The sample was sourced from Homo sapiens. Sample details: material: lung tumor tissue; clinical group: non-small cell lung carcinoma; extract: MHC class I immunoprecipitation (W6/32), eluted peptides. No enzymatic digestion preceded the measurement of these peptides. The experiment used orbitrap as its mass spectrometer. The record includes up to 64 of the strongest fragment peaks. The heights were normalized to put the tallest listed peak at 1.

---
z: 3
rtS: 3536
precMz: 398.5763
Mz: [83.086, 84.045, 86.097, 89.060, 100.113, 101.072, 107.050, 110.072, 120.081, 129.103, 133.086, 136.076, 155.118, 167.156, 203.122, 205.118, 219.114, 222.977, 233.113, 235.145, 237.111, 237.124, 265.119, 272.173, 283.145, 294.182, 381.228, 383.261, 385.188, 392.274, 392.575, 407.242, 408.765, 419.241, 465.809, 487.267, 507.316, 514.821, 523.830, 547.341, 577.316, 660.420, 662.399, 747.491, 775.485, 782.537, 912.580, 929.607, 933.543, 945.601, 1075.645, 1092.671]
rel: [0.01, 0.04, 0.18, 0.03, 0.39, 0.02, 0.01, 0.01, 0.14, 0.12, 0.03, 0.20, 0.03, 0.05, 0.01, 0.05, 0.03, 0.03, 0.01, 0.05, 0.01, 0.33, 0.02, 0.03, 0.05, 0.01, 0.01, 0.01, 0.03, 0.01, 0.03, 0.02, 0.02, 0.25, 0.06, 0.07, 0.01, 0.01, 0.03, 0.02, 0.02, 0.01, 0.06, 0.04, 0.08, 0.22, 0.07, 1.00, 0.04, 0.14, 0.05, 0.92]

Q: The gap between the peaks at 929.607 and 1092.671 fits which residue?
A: Observed 163.064, residue mass 163.063, matched to tyrosine (Y).

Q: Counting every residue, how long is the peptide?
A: 9 residues.

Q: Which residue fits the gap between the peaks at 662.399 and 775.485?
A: The step is 113.086; leucine or isoleucine (L/I) has residue mass 113.084 and matches it.

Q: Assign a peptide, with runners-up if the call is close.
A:
1. TYLRKIPRF [high, 99%]

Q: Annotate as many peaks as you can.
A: y7 = 929.607, y8 = 1092.671, a2 = 237.124, y3 = 419.241, immonium Y = 136.076, immonium L/I = 86.097, immonium F = 120.081, b6 = 775.485, y7-NH3 = 912.580, b5 = 662.399, y8-NH3 = 1075.645, a6 = 747.491, precursor-H2O+++ = 392.575, y6++ = 408.765, b2 = 265.119, y5 = 660.420, b8++ = 514.821

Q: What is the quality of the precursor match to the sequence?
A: The calculated m/z comes out at 398.5766, for an error of -0.8 ppm.

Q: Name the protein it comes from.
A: Coiled-coil domain-containing protein 14 (CCDC14, Q49A88), residues 78 to 86.

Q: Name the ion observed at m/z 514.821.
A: The peak at m/z 514.821 is the ion b8++, which here means the first 8 residues (TYLRKIPR), charge 2+.

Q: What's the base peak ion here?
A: m/z 929.607 = y7; the last 7 residues (LRKIPRF), charge 1+.